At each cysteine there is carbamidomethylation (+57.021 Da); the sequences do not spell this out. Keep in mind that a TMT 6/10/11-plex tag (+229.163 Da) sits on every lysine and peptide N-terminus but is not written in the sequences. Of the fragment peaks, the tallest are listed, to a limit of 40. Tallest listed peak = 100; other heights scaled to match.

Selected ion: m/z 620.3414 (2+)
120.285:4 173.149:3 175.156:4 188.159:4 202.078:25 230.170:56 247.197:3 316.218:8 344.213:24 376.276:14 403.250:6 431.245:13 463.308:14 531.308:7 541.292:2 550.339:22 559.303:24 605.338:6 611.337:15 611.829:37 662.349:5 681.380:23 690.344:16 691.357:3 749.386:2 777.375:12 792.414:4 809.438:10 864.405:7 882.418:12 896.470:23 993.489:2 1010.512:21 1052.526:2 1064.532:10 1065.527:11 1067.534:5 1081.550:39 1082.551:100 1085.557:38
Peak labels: cleaved tag (230.170); a1 (316.218); b1 (344.213); y1 (376.276); a2 (403.250); b2 (431.245); y2 (463.308); a3 (531.308); b3-H2O (541.292); y3 (550.339); b3 (559.303); precursor-H2O++ (611.337); precursor-NH3++ (611.829); a4 (662.349); y4 (681.380); b4 (690.344); a5 (749.386); b5 (777.375); y5-NH3 (792.414); y5 (809.438); b6 (864.405); y6 (896.470)
Leading candidate: NSQMSSK
Reliability: confident
PTMs: only the fixed ones | Cleavages seen: 6 of 6 | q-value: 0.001 | Precursor neutral mass: 1238.668 Da

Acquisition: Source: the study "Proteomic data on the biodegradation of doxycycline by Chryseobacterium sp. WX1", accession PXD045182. Species sampled: Chryseobacterium sp. P567. Experimental condition: strain: WX1; material: cells; time: 24 h; medium: doxycycline degradation medium. Enzyme used for proteolysis: trypsin. The instrument was Orbitrap Exploris 480, and the fragmentation method was HCD.